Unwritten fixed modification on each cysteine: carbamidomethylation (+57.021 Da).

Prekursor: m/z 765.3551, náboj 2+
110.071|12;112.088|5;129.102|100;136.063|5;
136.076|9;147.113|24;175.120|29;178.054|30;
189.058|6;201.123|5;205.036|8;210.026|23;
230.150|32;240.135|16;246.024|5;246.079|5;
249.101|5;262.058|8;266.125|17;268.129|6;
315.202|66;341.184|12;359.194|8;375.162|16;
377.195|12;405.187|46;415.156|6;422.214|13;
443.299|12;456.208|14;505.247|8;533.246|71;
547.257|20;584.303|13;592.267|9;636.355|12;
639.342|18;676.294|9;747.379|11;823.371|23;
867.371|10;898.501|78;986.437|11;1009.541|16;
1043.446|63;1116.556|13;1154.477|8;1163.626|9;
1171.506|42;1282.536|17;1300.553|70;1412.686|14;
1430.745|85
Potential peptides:
1. TKEQGYFEGNNSR [0.99]
Formula: C64H96N20O24
Calculated monoisotopic mass: 1528.6906 Da
Explained intensity: 31%
Bond coverage: 8 of 12
Protein: Mitochondrial inner membrane m-AAA protease component YTA12 (YTA12, P40341)
Protein's organism: Saccharomyces cerevisiae
Measured neutral mass: 1528.696 Da
Annotation: 112.088: R-NH3 immonium, 136.076: Y immonium, 175.120: y1, 230.150: b2, 341.184: b3-H2O, 359.194: b3, 415.156: int(EGNN), 547.257: y5, 676.294: y6, 823.371: y7, 986.437: y8, 1043.446: y9, 1154.477: y10-NH3, 1171.506: y10, 1282.536: y11-H2O, 1300.553: y11

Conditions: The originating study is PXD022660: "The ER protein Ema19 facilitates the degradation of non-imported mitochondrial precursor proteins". Organisms in this study: Chlamydomonas reinhardtii and Saccharomyces cerevisiae. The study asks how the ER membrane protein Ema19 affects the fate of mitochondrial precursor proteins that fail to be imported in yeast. Yeast grown in full glucose medium, glass-bead lysis, GFP-Trap pull-down, on-bead trypsin digest, C18 stage tips; 30 cm C18 column, 90 min gradient, Q Exactive HF, data-dependent top15 HCD. Protease used: trypsin. Which instrument? Q Exactive HF. Processing: isotope clusters collapsed and converted to charge 1; other peaks left as measured.